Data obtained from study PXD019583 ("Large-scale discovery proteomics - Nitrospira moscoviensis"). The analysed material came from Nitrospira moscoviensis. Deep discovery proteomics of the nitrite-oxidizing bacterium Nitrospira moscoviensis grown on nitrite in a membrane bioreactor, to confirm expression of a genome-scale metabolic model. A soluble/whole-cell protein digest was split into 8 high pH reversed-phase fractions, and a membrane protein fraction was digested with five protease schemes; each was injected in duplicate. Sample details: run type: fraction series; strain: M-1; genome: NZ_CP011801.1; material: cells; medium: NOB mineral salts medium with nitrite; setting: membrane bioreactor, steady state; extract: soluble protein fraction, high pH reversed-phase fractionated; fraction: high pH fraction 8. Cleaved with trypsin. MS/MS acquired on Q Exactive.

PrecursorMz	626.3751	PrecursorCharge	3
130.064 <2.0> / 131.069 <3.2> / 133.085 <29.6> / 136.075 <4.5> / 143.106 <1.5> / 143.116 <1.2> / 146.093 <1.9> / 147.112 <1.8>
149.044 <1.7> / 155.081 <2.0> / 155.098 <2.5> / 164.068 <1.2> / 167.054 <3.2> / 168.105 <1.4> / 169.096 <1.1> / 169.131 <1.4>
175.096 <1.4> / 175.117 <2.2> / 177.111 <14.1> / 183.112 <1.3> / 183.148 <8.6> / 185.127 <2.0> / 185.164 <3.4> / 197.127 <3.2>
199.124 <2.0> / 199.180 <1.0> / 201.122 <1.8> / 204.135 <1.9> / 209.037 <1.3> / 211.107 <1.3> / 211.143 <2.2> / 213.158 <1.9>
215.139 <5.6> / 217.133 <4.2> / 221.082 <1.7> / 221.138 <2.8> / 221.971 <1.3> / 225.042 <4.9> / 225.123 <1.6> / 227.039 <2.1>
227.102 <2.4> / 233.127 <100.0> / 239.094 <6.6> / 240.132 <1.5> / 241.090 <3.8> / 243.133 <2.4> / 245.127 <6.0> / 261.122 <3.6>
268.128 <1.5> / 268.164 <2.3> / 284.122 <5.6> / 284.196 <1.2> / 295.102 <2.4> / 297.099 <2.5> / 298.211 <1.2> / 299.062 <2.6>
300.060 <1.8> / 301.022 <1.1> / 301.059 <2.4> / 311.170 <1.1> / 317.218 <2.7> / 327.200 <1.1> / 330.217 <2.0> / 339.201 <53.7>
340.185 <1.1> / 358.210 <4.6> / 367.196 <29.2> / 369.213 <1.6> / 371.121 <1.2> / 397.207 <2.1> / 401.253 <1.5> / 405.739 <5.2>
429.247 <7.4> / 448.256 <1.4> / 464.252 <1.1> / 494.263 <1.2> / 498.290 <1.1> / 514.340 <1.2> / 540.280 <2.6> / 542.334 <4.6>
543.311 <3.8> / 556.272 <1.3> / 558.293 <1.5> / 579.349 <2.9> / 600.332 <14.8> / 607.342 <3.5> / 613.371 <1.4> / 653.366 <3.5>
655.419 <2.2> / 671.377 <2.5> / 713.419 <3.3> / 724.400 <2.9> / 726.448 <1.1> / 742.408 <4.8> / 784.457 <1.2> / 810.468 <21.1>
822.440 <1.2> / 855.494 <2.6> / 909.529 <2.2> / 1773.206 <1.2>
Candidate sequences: {"ELAPFIALLVPIGPELGK": "99%"}
Mods: none
Calculated monoisotopic mass: 1876.1074 Da
Backbone bonds with an ion: 13 of 17
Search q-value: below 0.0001
Protein match: Rhodanese domain-containing protein (NITMOv2_1005, A0A0K2GA36)
Residues: 249-266
Species: Nitrospira moscoviensis
Precursor neutral mass: 1876.103 Da
Interpreted peaks:
mz,ion
147.112,y1
204.135,y2
317.218,y3
543.311,y5
600.332,y6
713.419,y7
810.468,y8
405.739,y8 2+
909.529,y9
243.133,b2
558.293,b5
671.377,b6
742.408,b7
855.494,b8
225.123,b2-H2O
540.280,b5-H2O
653.366,b6-H2O
724.400,b7-H2O
215.139,a2